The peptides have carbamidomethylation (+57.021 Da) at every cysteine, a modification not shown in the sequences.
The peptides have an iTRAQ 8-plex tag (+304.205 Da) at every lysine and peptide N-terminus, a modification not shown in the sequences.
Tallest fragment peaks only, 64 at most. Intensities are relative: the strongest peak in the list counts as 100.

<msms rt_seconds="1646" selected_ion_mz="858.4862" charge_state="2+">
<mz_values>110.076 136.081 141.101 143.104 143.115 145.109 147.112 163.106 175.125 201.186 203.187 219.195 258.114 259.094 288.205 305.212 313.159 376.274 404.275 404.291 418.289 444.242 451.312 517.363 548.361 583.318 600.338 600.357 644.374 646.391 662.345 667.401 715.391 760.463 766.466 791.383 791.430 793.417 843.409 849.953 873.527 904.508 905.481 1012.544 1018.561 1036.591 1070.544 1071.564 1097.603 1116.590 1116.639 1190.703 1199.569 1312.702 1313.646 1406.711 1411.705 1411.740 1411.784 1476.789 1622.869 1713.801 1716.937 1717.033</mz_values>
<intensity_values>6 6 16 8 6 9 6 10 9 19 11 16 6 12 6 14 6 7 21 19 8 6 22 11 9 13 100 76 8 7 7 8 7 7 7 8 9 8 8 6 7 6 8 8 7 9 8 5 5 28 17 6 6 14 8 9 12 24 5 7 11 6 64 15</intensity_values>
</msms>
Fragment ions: 288.21 (y2); 600.34 (y5); 1070.54 (y10); 1312.70 (y12); 404.28 (b1); 517.36 (b2); 760.46 (b4); 873.53 (b5); 1116.64 (b8); 583.32 (y5-NH3); 1411.74 (b11-NH3); 849.95 (precursor-NH3^2+); 305.21 (whole tag)
Sequence: VLENLGADPTNIR [firm, 99%]
PTMs: only the fixed ones | Formula: C67[13C]7H126N21[15N]O24 | Monoisotopic mass: 1714.9521 Da | Precursor error: +3.4 ppm | Intensity explained: 30% | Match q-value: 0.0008 | Neutral mass: 1714.958 Da | Stretches of unproven order: G6-D8, P9-N11, I12-R13

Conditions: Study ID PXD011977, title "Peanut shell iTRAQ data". The sample comes from Arachis hypogaea. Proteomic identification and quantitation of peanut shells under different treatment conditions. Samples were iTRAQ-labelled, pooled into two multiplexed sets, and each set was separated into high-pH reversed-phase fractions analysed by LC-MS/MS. Digestion enzyme: trypsin. The experiment used TripleTOF 5600 as its mass spectrometer.